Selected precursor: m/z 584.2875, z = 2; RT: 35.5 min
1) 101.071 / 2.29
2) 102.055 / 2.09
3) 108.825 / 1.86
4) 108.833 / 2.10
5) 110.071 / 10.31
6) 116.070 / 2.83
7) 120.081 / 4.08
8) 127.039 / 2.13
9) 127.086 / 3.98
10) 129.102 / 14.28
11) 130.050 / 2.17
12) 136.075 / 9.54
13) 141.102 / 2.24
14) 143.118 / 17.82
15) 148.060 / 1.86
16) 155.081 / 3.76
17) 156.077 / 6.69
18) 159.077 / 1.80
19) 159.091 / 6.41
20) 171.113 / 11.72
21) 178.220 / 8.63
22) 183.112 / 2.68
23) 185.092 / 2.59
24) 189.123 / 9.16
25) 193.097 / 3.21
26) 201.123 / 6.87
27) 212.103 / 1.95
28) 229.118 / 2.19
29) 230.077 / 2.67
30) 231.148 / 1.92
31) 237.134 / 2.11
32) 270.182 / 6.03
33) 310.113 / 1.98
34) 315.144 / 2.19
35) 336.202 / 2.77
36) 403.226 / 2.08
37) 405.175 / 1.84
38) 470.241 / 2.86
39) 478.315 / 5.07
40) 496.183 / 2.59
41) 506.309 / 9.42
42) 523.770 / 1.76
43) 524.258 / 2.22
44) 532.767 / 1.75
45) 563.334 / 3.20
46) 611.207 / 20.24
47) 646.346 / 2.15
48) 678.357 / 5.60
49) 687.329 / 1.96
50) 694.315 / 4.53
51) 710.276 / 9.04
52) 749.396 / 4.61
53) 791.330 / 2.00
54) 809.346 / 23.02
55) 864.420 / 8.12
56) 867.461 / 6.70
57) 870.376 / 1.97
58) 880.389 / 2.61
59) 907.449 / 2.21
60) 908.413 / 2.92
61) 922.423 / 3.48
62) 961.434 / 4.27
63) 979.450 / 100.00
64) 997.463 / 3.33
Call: AVVVHGDADDLG, 99%
Intensity explained: 53% | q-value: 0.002 | From protein: Superoxide dismutase [Cu-Zn] (LOC123424819, F2DHH7) | Protein positions: 115-126 | Taxon: Hordeum vulgare | Precursor neutral mass: 1166.560 Da
Annotation: 189.123 = y2 | 997.463 = y10 | 171.113 = b2 | 270.182 = b3 | 506.309 = b5 | 563.334 = b6 | 678.357 = b7 | 749.396 = b8 | 864.420 = b9 | 979.450 = b10 | 880.389 = y9-H2O | 961.434 = b10-H2O | 143.118 = a2 | 478.315 = a5 | 201.123 = int DL-CO | 229.118 = int DL | 237.134 = int VH | 310.113 = int HGD | 336.202 = int VVH | 110.071 = imm H

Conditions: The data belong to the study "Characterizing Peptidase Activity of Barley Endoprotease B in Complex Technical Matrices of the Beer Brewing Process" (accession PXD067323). Species in the dataset: Hordeum vulgare subsp. vulgare and Komagataella phaffii. No protease step here; the peptides were measured undigested. Tandem mass spectra were obtained on Orbitrap Fusion Lumos by means of HCD fragmentation.